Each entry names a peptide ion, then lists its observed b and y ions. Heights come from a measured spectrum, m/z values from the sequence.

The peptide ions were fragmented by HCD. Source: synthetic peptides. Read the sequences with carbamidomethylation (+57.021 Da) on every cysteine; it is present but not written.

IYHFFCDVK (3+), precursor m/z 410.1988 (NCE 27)
147.113 | 38 "y1"
246.181 | 60 "y2"
361.208 | 12 "y3"
414.214 | 23 "b3"
476.721 | 76 "y7 2+"
521.239 | 26 "y4"
558.253 | 81 "y8 2+"
561.282 | 6 "b4"
668.307 | 31 "y5"
708.350 | 4 "b5"
815.376 | 100 "y6"
868.381 | 2 "b6"
952.435 | 5 "y7"
983.408 | 4 "b7"

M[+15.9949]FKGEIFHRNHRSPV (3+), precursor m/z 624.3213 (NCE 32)
215.139 | 5 "y2"
295.111 | 6 "b2"
501.771 | 8 "y8 2+"
575.305 | 12 "y9 2+"
631.847 | 10 "y10 2+"
696.368 | 11 "y11 2+"
724.879 | 100 "y12 2+"
788.926 | 55 "y13 2+"
862.461 | 19 "y14 2+"

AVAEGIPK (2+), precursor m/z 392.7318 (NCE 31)
147.113 | 6 "y1"
171.113 | 22 "b2"
242.150 | 2 "b3"
244.166 | 100 "y2"
272.160 | 1 "y5 2+"
357.250 | 1 "y3"
371.193 | 3 "b4"
414.271 | 9 "y4"
543.314 | 6 "y5"
614.351 | 30 "y6"
713.419 | 2 "y7"

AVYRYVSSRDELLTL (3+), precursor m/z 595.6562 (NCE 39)
132.102 | 34 "y1"
171.113 | 7 "b2"
233.150 | 30 "y2"
334.176 | 1 "b3"
490.277 | 6 "b4"
541.791 | 6 "b9 2+"
599.304 | 40 "b10 2+"
653.341 | 2 "b5"
663.826 | 100 "b11 2+"
720.367 | 39 "b12 2+"
752.409 | 5 "b6"
776.910 | 14 "b13 2+"
827.433 | 2 "b14 2+"
839.441 | 3 "b7"
926.473 | 2 "b8"
1439.728 | 2 "b12"

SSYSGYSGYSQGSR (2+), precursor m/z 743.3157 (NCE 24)
175.071 | 9 "b2"
175.119 | 4 "y1"
262.151 | 4 "y2"
319.172 | 18 "y3"
338.135 | 16 "b3"
421.194 | 1 "y8 2+"
425.167 | 19 "b4"
447.231 | 10 "y4"
482.188 | 8 "b5"
502.725 | 2 "y9 2+"
531.236 | 2 "y10 2+"
534.263 | 35 "y5"
574.752 | 10 "y11 2+"
645.251 | 12 "b6"
656.284 | 40 "y12 2+"
697.326 | 15 "y6"
699.800 | 3 "y13 2+"
732.284 | 6 "b7"
754.348 | 60 "y7"
789.305 | 2 "b8"
841.380 | 100 "y8"
952.368 | 3 "b9"
1004.443 | 28 "y9"
1039.400 | 1 "b10"
1061.465 | 52 "y10"
1148.497 | 49 "y11"
1167.459 | 1 "b11"
1224.480 | 1 "b12"
1311.560 | 5 "y12"
1398.592 | 1 "y13"

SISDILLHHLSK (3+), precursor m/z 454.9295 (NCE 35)
147.113 | 39 "y1"
201.123 | 90 "b2"
234.145 | 64 "y2"
288.155 | 15 "b3"
311.177 | 15 "y5 2+"
347.229 | 27 "y3"
367.719 | 20 "y6 2+"
424.261 | 36 "y7 2+"
480.803 | 47 "y8 2+"
484.288 | 84 "y4"
508.780 | 7 "b9 2+"
538.317 | 17 "y9 2+"
581.833 | 100 "y10 2+"
621.347 | 97 "y5"
734.431 | 89 "y6"
847.515 | 63 "y7"
960.599 | 12 "y8"
1016.552 | 5 "b9"
1075.626 | 3 "y9"

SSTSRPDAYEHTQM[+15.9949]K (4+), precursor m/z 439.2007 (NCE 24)
147.113 | 5 "y1"
175.071 | 13 "b2"
330.660 | 3 "y5 2+"
476.713 | 2 "y7 2+"
487.552 | 1 "b13 3+"
493.561 | 19 "y12 3+"
512.232 | 3 "y8 2+"
523.254 | 9 "y4"
527.244 | 100 "y13 3+"
556.255 | 32 "y14 3+"
660.313 | 3 "y5"
789.356 | 2 "y6"
790.362 | 2 "y13 2+"